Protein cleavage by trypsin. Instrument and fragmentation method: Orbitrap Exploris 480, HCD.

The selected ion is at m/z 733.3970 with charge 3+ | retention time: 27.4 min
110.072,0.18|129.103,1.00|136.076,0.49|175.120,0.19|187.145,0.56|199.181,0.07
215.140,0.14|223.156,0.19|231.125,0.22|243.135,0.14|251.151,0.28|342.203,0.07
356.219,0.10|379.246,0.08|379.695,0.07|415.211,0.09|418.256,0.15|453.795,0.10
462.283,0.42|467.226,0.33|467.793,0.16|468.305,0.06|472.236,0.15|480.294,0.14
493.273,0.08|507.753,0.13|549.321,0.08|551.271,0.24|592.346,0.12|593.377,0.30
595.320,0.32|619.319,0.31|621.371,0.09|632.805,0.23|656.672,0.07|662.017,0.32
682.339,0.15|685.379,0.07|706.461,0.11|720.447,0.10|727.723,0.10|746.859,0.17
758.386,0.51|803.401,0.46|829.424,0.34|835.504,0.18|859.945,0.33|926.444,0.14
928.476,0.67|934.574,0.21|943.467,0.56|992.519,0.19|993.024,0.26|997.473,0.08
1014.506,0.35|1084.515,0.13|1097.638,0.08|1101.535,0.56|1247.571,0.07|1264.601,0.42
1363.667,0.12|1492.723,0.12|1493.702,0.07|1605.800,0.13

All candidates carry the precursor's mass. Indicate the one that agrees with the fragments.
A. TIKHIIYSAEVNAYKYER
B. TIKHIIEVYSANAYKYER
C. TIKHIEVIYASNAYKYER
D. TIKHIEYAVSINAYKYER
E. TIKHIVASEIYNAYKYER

B: TIKHIIEVYSANAYKYER. Matched b and y ions by option: 21 for A, 35 for B, 26 for C, 18 for D and 18 for E.

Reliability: firm, 99%
Identified fragments:
110.072 → imm H
136.076 → imm Y
175.120 → y1
187.145 → a2
215.140 → b2
223.156 → int. HI-CO
243.135 → int. IE
251.151 → int. HI
342.203 → int. IEV
356.219 → int. IIE
379.246 → int. IKH
379.695 → y5²⁺
415.211 → y6²⁺
418.256 → b7²⁺
462.283 → b4-H2O
467.226 → y3
467.793 → b8²⁺
472.236 → y7²⁺
480.294 → b4
507.753 → y8²⁺
549.321 → b9²⁺
551.271 → y9²⁺
593.377 → b5
595.320 → y4
619.319 → y15³⁺
632.805 → y10²⁺
662.017 → y16³⁺
682.339 → y11²⁺
685.379 → b12²⁺
706.461 → b6
727.723 → p-NH3³⁺
746.859 → y12²⁺
758.386 → y5
803.401 → y13²⁺
829.424 → y6
835.504 → b7
859.945 → y14²⁺
926.444 → y7-NH3
928.476 → y15²⁺
934.574 → b8
943.467 → y7
992.519 → y16²⁺
993.024 → y16²⁺ isotope
997.473 → y8-NH3
1014.506 → y8
1084.515 → y9-NH3
1097.638 → b9
1101.535 → y9
1247.571 → y10-NH3
1264.601 → y10
1363.667 → y11
1492.723 → y12
1605.800 → y13